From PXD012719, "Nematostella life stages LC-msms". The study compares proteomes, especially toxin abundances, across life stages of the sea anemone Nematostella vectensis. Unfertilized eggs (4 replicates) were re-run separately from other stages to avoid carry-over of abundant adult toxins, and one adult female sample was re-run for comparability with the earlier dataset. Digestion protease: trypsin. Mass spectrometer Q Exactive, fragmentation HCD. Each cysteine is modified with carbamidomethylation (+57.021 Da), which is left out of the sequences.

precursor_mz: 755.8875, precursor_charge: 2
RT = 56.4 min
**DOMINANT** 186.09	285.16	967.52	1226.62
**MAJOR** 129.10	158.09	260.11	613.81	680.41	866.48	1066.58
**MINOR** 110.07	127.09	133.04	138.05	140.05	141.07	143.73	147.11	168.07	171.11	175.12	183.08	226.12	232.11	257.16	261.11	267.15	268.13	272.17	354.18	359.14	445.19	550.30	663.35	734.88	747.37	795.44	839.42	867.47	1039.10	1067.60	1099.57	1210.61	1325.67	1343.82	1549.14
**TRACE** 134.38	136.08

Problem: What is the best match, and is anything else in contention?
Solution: NAVCVTADYTLRK - 99%

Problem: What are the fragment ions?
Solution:
* 147.11 = y1+ +K
* 680.41 = y5+
* 795.44 = y6+ +D
* 866.48 = y7+ +A
* 967.52 = y8+ +T
* 1066.58 = y9+ +V
* 1226.62 = y10+ +C
* 613.81 = y10++
* 663.35 = y11++ +V
* 186.09 = b2+ +NA
* 285.16 = b3+ +V
* 445.19 = b4+ +C
* 129.10 = y1-H2O+
* 267.15 = b3-H2O+
* 268.13 = b3-NH3+
* 158.09 = a2+
* 257.16 = a3+
* 747.37 = p-NH3++
* 171.11 = int AV
* 232.11 = int VC-CO
* 260.11 = int VC
* 133.04 = C(cam) immonium
* 136.08 = Y immonium

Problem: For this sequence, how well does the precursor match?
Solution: The error is -0.3 ppm, given a calculated m/z of 755.8878.